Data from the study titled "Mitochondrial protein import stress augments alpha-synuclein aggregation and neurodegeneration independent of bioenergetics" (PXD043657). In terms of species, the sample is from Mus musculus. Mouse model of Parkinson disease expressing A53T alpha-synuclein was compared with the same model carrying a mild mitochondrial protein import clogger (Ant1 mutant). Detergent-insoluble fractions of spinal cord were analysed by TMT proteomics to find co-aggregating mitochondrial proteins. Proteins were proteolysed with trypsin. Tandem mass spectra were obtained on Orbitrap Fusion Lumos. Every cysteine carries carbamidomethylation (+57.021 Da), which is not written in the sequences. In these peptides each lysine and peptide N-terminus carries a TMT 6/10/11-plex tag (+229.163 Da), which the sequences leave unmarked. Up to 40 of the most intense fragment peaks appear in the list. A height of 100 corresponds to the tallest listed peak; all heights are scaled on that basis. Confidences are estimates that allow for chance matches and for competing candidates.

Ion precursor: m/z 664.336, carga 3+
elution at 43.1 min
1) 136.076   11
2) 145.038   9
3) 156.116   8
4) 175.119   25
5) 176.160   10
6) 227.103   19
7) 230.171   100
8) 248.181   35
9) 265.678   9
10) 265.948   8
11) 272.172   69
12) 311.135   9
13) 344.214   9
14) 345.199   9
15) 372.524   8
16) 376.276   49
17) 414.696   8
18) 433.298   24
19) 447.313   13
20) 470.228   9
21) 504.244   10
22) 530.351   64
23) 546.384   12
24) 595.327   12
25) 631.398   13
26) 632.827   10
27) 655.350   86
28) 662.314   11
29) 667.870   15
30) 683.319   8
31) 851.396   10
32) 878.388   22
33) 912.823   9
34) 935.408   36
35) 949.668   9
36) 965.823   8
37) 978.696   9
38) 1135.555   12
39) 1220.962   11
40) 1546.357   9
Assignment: CNTGSEGPEAQTPGK [0.99]
Share of listed intensity explained: 41%
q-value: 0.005
Protein: Membrane-associated phosphatidylinositol transfer protein 1 (Pitpnm1, O35954)
Species: Mus musculus
Precursor neutral mass: 1989.986 Da
Order not shown by the fragments: C1-N2, T3-G4, S5-E6, P8-Q11
Matched peaks:
1) 136.076   11 [n/a]
2) 145.038   9 [n/a]
3) 156.116   8 [n/a]
4) 175.119   25 [n/a]
5) 176.160   10 [n/a]
6) 227.103   19 [n/a]
7) 230.171   100 [tag ion]
8) 248.181   35 [n/a]
9) 265.678   9 [y3^2]
10) 265.948   8 [n/a]
11) 272.172   69 [n/a]
12) 311.135   9 [n/a]
13) 344.214   9 [n/a]
14) 345.199   9 [n/a]
15) 372.524   8 [n/a]
16) 376.276   49 [y1]
17) 414.696   8 [n/a]
18) 433.298   24 [y2]
19) 447.313   13 [n/a]
20) 470.228   9 [n/a]
21) 504.244   10 [b2]
22) 530.351   64 [y3]
23) 546.384   12 [n/a]
24) 595.327   12 [n/a]
25) 631.398   13 [y4]
26) 632.827   10 [n/a]
27) 655.350   86 [n/a]
28) 662.314   11 [b4]
29) 667.870   15 [n/a]
30) 683.319   8 [n/a]
31) 851.396   10 [n/a]
32) 878.388   22 [b6]
33) 912.823   9 [n/a]
34) 935.408   36 [b7]
35) 949.668   9 [n/a]
36) 965.823   8 [n/a]
37) 978.696   9 [n/a]
38) 1135.555   12 [n/a]
39) 1220.962   11 [n/a]
40) 1546.357   9 [n/a]